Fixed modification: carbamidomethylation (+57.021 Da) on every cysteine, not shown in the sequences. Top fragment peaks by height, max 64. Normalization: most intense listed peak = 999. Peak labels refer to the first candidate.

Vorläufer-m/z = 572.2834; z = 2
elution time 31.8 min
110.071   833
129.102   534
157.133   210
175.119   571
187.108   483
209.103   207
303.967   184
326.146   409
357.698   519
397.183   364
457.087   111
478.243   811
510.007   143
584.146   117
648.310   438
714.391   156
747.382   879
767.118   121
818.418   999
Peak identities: 175.12 = y1 +R | 648.31 = y5 | 747.38 = y6 +V | 818.42 = y7 +A | 478.24 = y8^2+ +H | 326.15 = b3 +STH | 397.18 = b4 +A | 209.10 = int HA | 110.07 = immonium H
Possible sequences:
1. STHAVELACR - 99%
Precursor error: +1.8 ppm; Bonds covered: 5 of 9; Protein's organism: Mus musculus

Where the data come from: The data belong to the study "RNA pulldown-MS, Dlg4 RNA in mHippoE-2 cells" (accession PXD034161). Sample origin: Mus musculus. Sample conditions: strain: mHippoE-2; material: hippocampal cell line lysate; extract: RNA pulldown, streptavidin-agarose, biotin elution. The digesting enzyme was trypsin. Mass spectrometer used: Q Exactive HF.